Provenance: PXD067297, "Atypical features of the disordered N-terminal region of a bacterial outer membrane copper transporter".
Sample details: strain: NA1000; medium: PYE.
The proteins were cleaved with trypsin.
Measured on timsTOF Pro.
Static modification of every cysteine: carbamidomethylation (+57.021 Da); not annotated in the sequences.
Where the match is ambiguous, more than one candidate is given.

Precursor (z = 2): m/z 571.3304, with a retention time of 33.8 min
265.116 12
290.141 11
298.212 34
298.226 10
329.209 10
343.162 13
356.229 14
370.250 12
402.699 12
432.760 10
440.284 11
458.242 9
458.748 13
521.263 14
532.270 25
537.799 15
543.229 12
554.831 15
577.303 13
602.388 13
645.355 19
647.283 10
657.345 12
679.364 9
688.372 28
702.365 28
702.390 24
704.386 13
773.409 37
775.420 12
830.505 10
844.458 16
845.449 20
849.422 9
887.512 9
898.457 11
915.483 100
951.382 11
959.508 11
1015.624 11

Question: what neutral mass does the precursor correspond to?
Neutral mass: 1140.646 Da; formula: (m/z − 1.00728) × 2.

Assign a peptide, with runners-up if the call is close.
LIAAAGIEIDR
Est. probability: 99%

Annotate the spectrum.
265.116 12 ?
290.141 11 y2
298.212 34 b3
298.226 10 ?
329.209 10 ?
343.162 13 ?
356.229 14 ?
370.250 12 ?
402.699 12 ?
432.760 10 ?
440.284 11 b5
458.242 9 y9++
458.748 13 ?
521.263 14 ?
532.270 25 y4
537.799 15 ?
543.229 12 ?
554.831 15 ?
577.303 13 ?
602.388 13 ?
645.355 19 y5
647.283 10 ?
657.345 12 ?
679.364 9 ?
688.372 28 ?
702.365 28 y6
702.390 24 ?
704.386 13 ?
773.409 37 y7
775.420 12 ?
830.505 10 ?
844.458 16 y8
845.449 20 ?
849.422 9 ?
887.512 9 ?
898.457 11 y9-NH3
915.483 100 y9
951.382 11 ?
959.508 11 ?
1015.624 11 ?

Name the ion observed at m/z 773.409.
The signal at m/z 773.409 corresponds to y7, namely the last 7 residues (AGIEIDR), charge 1+.